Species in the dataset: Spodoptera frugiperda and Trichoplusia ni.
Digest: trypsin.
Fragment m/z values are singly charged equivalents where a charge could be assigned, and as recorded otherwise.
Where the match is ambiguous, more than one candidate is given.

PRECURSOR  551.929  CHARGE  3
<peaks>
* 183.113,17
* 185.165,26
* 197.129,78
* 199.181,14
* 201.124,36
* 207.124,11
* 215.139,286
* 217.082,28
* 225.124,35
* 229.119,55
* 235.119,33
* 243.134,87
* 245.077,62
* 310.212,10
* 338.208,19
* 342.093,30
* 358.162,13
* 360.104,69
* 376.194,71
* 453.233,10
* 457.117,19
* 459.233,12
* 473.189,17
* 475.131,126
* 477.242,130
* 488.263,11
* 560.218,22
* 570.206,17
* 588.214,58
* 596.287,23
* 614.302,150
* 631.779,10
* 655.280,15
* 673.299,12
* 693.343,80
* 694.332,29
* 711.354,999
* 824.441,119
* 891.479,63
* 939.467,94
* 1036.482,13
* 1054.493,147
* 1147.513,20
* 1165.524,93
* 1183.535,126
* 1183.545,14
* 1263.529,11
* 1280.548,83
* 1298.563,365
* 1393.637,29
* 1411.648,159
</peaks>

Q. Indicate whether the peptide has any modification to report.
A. Modifications to report: none.

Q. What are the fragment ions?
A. {"y_7": 711.354, "y_12": 1298.563, "a_2": 215.139, "y_13": 1411.648, "y_6": 614.302, "y_10": 1054.493, "y_5": 477.242, "int DEDD": 475.131, "y_11": 1183.535, "y_8": 824.441, "y_9": 939.467, "y_11-H2O": 1165.524, "b_2": 243.134, "y_12-H2O": 1280.548, "y_7-H2O": 693.343, "y_4": 376.194, "int DED": 360.104, "int DE": 245.077, "int LD": 229.119, "int LD-CO": 201.124, "b_2-H2O": 225.124, "int PH": 235.119, "int DED-H2O": 342.093, "y_7-NH3": 694.332, "y_13-H2O": 1393.637, "int DE-CO": 217.082, "y_6-H2O": 596.287, "b_3-H2O": 338.208, "int LDED": 473.189, "y_10-H2O": 1036.482, "int LDE": 358.162, "y_5-H2O": 459.233, "int PH-CO": 207.124, "b_4-H2O": 453.233}

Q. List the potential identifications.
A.
#1 ELLDEDDLPHTGSGR, probability 99%

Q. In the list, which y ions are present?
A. y4, y5, y6, y7, y8, y9, y10, y11, y12 and y13.

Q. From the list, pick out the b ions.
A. b2.